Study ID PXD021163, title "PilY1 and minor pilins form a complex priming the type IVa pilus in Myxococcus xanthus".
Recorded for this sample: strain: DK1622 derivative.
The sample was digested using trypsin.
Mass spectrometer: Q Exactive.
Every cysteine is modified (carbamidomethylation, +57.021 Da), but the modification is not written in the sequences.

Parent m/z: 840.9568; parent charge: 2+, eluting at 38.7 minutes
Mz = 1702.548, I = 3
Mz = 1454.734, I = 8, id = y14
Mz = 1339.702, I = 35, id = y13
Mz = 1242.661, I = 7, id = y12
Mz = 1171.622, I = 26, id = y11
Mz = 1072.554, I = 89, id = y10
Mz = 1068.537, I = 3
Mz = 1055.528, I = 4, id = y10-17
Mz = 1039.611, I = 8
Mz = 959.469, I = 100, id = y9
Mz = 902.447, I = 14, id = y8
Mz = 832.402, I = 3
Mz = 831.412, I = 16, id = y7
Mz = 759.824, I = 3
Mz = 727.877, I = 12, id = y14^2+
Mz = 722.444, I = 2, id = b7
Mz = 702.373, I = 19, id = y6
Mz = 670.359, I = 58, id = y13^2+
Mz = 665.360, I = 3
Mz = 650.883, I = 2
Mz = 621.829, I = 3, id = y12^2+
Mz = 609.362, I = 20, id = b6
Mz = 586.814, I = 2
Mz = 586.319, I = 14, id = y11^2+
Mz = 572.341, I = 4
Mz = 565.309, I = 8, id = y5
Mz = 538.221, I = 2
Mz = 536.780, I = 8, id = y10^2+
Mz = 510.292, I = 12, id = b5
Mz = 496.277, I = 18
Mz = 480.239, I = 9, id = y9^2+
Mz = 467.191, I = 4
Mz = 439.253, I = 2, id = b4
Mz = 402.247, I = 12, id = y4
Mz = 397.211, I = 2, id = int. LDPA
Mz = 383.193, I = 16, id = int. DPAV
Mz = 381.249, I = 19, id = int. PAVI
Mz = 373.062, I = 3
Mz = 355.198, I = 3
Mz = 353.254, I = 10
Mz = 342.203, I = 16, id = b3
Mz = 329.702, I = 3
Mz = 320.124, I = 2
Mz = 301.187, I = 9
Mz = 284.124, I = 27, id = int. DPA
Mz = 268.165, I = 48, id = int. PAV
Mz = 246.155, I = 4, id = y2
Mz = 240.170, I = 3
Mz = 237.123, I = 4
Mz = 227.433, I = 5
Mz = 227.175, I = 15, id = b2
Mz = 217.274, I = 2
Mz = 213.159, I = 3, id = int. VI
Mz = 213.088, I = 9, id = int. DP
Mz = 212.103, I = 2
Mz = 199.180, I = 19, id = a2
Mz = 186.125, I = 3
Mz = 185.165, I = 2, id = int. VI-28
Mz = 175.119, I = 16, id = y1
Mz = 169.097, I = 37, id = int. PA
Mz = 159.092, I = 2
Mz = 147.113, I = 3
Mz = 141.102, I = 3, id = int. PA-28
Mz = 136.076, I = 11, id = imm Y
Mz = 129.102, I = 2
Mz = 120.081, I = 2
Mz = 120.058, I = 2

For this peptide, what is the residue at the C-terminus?
Arginine (R).

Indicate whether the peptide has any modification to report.
Nope.

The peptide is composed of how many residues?
16 residues long.

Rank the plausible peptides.
ILDPAVIGAEHYGVAR (very strong, 99%)

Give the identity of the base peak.
That peak, m/z 959.469, is y9: the last 9 residues (GAEHYGVAR), charge 1+.

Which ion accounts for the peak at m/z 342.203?
m/z: 342.203 | Ion: b3 | Description: the first 3 residues (ILD), charge 1+

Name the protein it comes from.
ATP synthase subunit beta (atpD, Q1CX36), residues 362 to 377.